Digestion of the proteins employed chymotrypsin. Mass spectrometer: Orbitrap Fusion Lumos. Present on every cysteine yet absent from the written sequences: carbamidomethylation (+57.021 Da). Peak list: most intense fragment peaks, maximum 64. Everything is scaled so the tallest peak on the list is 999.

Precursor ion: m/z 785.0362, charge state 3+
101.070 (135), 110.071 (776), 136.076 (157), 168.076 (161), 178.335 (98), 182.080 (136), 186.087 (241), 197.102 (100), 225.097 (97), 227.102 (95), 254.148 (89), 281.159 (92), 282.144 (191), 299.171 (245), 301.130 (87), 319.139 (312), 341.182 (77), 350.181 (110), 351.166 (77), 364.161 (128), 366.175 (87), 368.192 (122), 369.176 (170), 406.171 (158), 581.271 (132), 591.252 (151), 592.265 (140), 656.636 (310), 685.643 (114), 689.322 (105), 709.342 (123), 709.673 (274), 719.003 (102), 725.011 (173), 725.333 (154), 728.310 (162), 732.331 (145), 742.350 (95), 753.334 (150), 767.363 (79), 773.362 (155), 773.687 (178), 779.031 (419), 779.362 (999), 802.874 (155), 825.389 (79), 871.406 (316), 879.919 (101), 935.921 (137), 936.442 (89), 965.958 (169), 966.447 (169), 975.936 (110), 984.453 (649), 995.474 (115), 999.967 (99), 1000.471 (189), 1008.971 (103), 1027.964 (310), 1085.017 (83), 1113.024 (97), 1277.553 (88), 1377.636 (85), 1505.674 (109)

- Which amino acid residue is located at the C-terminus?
  Y (tyrosine).

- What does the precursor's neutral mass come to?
  2352.087 Da, calculated as (m/z − 1.00728) × 3.

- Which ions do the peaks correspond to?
  y1 +Y at 182.080 | y2 +H at 319.139 | y3 +S at 406.171 | y5 +GQ at 591.252 | y6 +H at 728.310 | y10 at 1277.553 | y12 +EV at 1505.674 | y12^2 at 753.334 | y13^2 +V at 802.874 | y14^2 +H at 871.406 | y15^2 +E at 935.921 | y16^2 +P at 984.453 | y17^2 +S at 1027.964 | y17^3 at 685.643 | y19^2 +GL at 1113.024 | y19^3 at 742.350 | b2 +QG at 186.087 | b3 +L at 299.171 | y2-H2O at 301.130 | y16-NH3^2 at 975.936 | b2-H2O at 168.076 | b3-H2O at 281.159 | b3-NH3 at 282.144 | b4-H2O at 368.192 | b4-NH3 at 369.176 | b7-NH3 at 732.331 | b7-H2O^2 at 366.175 | b17-NH3^2 at 965.958 | b18-H2O^2 at 1008.971 | a1 at 101.070 | precursor-H2O^3 at 779.031 | precursor-NH3^3 at 779.362 | int SH-CO at 197.102 | int SH at 225.097 | int PE at 227.102 | int PEH at 364.161 | immonium H at 110.071 | immonium Y at 136.076

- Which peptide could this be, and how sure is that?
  {"QGLSPEHVEVYERTHGQSHY": "99%"}